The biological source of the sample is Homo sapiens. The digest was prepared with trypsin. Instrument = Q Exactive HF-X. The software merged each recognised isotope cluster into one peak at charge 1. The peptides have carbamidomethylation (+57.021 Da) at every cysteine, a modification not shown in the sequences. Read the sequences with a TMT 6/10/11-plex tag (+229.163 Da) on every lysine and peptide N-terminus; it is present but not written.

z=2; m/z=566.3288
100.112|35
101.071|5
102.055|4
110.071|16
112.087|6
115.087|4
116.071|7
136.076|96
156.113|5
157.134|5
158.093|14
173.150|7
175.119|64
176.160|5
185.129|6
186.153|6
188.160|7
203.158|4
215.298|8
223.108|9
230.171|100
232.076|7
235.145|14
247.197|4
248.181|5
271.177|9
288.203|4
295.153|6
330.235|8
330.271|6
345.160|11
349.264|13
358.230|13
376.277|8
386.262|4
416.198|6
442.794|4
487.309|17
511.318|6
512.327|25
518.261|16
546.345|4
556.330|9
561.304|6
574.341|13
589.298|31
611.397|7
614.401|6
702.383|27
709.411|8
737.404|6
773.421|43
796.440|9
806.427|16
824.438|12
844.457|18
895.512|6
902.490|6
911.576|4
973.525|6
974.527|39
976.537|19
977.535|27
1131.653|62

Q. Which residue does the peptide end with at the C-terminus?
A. Arginine (R)

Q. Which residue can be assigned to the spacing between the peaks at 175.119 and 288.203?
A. gap=113.084; residue=leucine or isoleucine (L/I); residue mass=113.084

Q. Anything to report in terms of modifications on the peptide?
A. No, none to report.

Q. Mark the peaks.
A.
mz,ion
230.171,cleaved tag
175.119,y1
1131.653,parent
773.421,b5
589.298,b3
702.383,b4
844.457,b6
518.261,b2
158.093,y1-NH3
358.230,b1
345.160,int CAL
271.177,y2-NH3
330.235,a1
561.304,a3
416.198,int CALA
614.401,y6
112.087,imm(R-NH3)
101.071,imm(Q)
288.203,y2

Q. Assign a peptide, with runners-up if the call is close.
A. QCALAALR (0.99)

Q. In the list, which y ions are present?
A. y1, y2 and y6.

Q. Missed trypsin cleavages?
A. No site was missed.